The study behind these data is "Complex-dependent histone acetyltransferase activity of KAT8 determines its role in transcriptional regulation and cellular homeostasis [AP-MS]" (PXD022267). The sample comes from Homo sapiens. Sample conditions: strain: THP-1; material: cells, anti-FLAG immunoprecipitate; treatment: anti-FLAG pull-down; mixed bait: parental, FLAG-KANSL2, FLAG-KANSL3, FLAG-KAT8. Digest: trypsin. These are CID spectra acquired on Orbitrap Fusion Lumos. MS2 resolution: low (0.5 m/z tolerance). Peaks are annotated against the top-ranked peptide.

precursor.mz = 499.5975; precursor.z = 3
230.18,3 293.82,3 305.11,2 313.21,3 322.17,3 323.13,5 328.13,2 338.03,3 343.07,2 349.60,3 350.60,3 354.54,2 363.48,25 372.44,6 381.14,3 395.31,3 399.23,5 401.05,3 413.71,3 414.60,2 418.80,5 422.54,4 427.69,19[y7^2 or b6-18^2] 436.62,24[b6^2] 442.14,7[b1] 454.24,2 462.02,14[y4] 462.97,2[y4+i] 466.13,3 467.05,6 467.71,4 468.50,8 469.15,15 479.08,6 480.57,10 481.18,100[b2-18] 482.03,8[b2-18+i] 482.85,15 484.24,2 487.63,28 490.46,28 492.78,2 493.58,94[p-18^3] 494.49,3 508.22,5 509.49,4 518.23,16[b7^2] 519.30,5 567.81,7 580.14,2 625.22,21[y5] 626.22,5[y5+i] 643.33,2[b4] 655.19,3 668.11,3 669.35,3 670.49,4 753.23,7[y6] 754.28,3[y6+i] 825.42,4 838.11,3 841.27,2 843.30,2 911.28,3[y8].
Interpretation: (+304.21)-HGSGTQYVSTR (prob. 0.99)
Chemical formula: C57[13C]7H102N18[15N]2O21 | Protein: Protein ARK2N (ARK2N, Q96B23) | Protein positions: 359-369 | Measured neutral mass: 1495.771 Da | Stretches of unproven order: G2-S3, V8-R11